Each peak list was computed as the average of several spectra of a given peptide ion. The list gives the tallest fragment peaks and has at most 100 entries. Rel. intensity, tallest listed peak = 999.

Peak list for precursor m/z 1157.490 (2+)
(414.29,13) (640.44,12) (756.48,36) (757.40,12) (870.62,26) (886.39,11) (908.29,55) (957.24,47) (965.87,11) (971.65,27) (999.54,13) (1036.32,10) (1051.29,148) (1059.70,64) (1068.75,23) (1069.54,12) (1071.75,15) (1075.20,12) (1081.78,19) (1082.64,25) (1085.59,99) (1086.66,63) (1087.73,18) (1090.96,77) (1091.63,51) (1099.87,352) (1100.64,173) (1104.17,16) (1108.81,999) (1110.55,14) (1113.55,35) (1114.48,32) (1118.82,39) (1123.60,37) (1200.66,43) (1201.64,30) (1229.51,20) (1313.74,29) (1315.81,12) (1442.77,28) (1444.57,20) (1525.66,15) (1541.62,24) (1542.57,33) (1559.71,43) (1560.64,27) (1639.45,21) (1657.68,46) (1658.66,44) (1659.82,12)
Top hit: DGNDS(+79.97)SSEELDNTNVPTSKPK
Conf.: low, 50%
Close rivals: DGNDSS(+79.97)SEELDNTNVPTSKPK (very low, 35%); DGNDSSS(+79.97)EELDNTNVPTSKPK (very low, 10%)
The doubt is over which residue is modified.
Explained peaks, assuming the first: 756.48: y7, 757.40: y7 isotope, 870.62: y8, 957.24: y17²⁺, 971.65: y9, 1051.29: y20-H3PO4²⁺, 1085.59: y10, 1086.66: y10 isotope, 1090.96: y20-H2O²⁺, 1099.87: y20²⁺, 1108.81: p-H3PO4²⁺, 1200.66: y11, 1201.64: y11 isotope, 1229.51: b11, 1313.74: y12, 1442.77: y13, 1444.57: b13, 1541.62: b14-NH3, 1559.71: b15-H3PO4, 1560.64: b15-H3PO4 isotope, 1639.45: b15-H2O, 1657.68: b15, 1658.66: b15 isotope

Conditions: Sampled organism(s): Plasmodium falciparum. The technique used to fragment the peptides was CID. MS2 resolution: low (0.5 m/z tolerance).